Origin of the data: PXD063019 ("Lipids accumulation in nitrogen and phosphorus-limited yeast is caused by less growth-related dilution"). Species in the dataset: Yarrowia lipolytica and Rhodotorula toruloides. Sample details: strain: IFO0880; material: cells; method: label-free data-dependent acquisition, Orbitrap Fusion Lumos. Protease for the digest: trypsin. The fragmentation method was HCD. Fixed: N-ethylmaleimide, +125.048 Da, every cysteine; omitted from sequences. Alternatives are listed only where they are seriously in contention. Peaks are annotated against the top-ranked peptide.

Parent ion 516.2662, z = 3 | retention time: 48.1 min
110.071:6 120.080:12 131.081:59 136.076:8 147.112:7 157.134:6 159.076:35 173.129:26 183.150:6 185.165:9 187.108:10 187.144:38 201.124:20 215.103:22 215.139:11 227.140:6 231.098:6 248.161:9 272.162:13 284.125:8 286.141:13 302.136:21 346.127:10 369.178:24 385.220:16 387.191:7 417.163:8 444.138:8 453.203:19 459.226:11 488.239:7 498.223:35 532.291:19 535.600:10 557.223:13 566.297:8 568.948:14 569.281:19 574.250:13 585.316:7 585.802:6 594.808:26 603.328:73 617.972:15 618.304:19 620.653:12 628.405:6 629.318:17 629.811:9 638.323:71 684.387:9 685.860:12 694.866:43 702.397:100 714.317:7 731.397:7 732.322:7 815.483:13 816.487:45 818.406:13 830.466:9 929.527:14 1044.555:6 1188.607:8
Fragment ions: 110.071 imm H, 120.080 imm F, 131.081 a2, 147.112 y1, 159.076 b2, 173.129 LS-CO internal, 201.124 LS internal, 248.161 y2, 272.162 b3, 385.220 y3, 532.291 y4, 566.297 y10++, 585.316 y5-H2O, 585.802 y11-H2O++, 594.808 y11++, 603.328 y5, 629.318 y12-H2O++, 629.811 y12-NH3++, 638.323 y12++, 684.387 y6-H2O, 685.860 y13-H2O++, 694.866 y13++, 702.397 y6, 732.322 b8, 815.483 y7, 929.527 y8, 1044.555 y9, 1188.607 y11
Match: SALSGSDNIVAFHTK
Confidence: firm, 99%
Other possibilities: nothing close
Chemical formula: C67H107N19O23; Monoisotopic mass: 1545.7787 Da; Backbone bonds with an ion: 13 of 14; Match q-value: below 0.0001; Precursor neutral mass: 1545.777 Da; Peptide ends: one end was not made by the enzyme; Order not fixed by the main ion series: S1-A2